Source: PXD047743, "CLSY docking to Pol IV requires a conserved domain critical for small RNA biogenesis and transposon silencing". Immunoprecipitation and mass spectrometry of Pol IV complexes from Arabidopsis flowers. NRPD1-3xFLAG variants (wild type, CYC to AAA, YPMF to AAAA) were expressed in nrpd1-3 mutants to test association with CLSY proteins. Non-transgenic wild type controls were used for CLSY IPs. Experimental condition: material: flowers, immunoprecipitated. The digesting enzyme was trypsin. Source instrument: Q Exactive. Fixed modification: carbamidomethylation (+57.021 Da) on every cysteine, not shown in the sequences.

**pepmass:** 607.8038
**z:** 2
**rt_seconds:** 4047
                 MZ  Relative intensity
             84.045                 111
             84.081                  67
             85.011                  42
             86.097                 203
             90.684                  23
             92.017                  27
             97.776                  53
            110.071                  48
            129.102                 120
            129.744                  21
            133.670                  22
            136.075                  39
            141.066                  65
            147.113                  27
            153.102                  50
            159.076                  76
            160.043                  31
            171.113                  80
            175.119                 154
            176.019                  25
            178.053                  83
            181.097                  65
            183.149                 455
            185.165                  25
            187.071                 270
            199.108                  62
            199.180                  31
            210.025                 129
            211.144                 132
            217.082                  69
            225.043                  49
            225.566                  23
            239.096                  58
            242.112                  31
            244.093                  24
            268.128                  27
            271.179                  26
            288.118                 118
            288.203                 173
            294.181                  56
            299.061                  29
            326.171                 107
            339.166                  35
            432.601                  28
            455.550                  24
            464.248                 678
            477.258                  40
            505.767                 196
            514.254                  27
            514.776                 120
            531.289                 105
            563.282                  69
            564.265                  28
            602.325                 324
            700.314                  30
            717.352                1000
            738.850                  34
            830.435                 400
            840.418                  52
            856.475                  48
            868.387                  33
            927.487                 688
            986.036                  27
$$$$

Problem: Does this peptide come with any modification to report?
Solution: No, none to report.

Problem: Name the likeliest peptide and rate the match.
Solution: ADTPIDANEIR (99%)

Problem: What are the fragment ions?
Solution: 84.05 [imm. E-H2O], 86.10 [imm. L/I], 159.08 [a2], 171.11 [internal TP-CO], 175.12 [y1], 181.10 [internal TP-H2O], 183.15 [internal PI-CO], 187.07 [b2], 199.11 [internal TP], 211.14 [internal PI], 217.08 [internal DT], 244.09 [internal NE], 271.18 [y2-NH3], 288.12 [b3], 288.20 [y2], 326.17 [internal PID], 464.25 [y8(2+)], 505.77 [y9-H2O(2+)], 514.78 [y9(2+)], 531.29 [y4], 563.28 [y10-H2O(2+)], 602.33 [y5], 717.35 [y6], 830.44 [y7], 927.49 [y8]

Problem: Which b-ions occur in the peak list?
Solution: b2 and b3.

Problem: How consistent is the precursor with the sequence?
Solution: Compared with the calculated m/z (607.8042), the error amounts to -0.7 ppm.

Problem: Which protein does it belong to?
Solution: T4O12.22 (Q9LQR7), residues 12 to 22; it is shared, with other genes numbering 3.

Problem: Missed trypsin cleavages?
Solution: There are none.